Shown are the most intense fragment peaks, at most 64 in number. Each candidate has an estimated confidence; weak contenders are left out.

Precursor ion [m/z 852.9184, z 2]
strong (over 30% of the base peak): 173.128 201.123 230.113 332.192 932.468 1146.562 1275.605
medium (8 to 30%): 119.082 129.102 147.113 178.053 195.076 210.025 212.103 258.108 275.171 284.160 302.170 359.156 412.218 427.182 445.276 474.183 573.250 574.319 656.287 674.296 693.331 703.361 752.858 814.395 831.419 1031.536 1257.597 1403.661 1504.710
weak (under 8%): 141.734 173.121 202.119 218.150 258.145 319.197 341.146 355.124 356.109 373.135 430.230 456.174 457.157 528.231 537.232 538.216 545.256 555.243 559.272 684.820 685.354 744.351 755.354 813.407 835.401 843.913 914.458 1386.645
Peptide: TVTQEDVTQEELGGAK
Conf.: 99%
Modifications: none; Chemical formula: C70H117N19O30; Calculated mass: 1703.8214 Da; Error: +0.5 ppm; Matched intensity: 89%; Bonds covered: 14 of 15; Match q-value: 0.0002; From protein: Propionyl-CoA carboxylase beta chain, mitochondrial (PLOB_00014816, A0ABN8NF86); Residues: 242-257; Taxon: Porites lobata; Order taken from the database: T1-V2
Assignments:
| m/z | ion |
|---|---|
| 147.113 | y_1 |
| 218.150 | y_2 |
| 275.171 | y_3 |
| 332.192 | y_4 |
| 445.276 | y_5 |
| 574.319 | y_6 |
| 703.361 | y_7 |
| 831.419 | y_8 |
| 932.468 | y_9 |
| 1031.536 | y_10 |
| 1146.562 | y_11 |
| 1275.605 | y_12 |
| 1403.661 | y_13 |
| 1504.710 | y_14 |
| 752.858 | y_14++ |
| 201.123 | b_2 |
| 302.170 | b_3 |
| 430.230 | b_4 |
| 559.272 | b_5 |
| 674.296 | b_6 |
| 129.102 | y_1-H2O |
| 258.145 | y_3-NH3 |
| 685.354 | y_7-H2O |
| 813.407 | y_8-H2O |
| 814.395 | y_8-NH3 |
| 914.458 | y_9-H2O |
| 1257.597 | y_12-H2O |
| 1386.645 | y_13-NH3 |
| 693.331 | y_13-H2O++ |
| 744.351 | y_14-NH3++ |
| 284.160 | b_3-H2O |
| 412.218 | b_4-H2O |
| 656.287 | b_6-H2O |
| 755.354 | b_7-H2O |
| 173.128 | a_2 |
| 843.913 | parent-H2O++ |
| 202.119 | int(TQ-CO) |
| 212.103 | int(TQ-H2O) |
| 230.113 | int(TQ) |
| 258.108 | int(QE) |
| 341.146 | int(TQE-H2O) |
| 355.124 | int(QED-H2O) |
| 359.156 | int(TQE) |
| 373.135 | int(QED) |
| 474.183 | int(TQED) |

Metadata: The analysed material came from Porites lobata. Cleaved with trypsin. The spectra come from Q Exactive, and fragmentation was by HCD.